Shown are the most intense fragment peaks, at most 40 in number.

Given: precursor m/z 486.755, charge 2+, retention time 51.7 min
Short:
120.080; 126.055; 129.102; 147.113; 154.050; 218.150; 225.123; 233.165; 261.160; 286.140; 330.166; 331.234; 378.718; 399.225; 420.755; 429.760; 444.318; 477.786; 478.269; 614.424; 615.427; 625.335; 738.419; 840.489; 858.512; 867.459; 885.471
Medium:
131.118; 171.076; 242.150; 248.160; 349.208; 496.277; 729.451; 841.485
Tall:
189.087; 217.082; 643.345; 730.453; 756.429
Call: SEIFFTTK - 0.99
Modifications: none
Chemical formula: C46H69N9O14
Calculated mass: 971.4964 Da
Explained intensity: 68%
Bond coverage: 7 of 7
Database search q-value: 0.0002
Measured neutral mass: 971.495 Da
Annotation: 147.11 is y1; 248.16 is y2; 349.21 is y3; 496.28 is y4; 643.35 is y5; 756.43 is y6; 378.72 is y6^2; 885.47 is y7; 217.08 is b2; 330.17 is b3; 129.10 is y1-H2O; 478.27 is y4-H2O; 625.34 is y5-H2O; 738.42 is y6-H2O; 867.46 is y7-H2O; 189.09 is a2; 233.17 is internal IF-CO; 261.16 is internal IF; 120.08 is imm F
Probably co-isolated: LQDGILLAK (2+), giving 218.15 is y2; 242.15 is b2; 331.23 is y3; 444.32 is y4; 614.42 is y6; 729.45 is y7

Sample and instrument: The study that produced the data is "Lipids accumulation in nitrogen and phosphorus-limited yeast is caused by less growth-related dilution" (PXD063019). The study's record names Yarrowia lipolytica and Rhodotorula toruloides. Conditions of this sample: strain: IFO0880; material: cells; method: label-free data-dependent acquisition, Orbitrap Fusion Lumos. Digestion was done with trypsin. The data were collected using HCD fragmentation.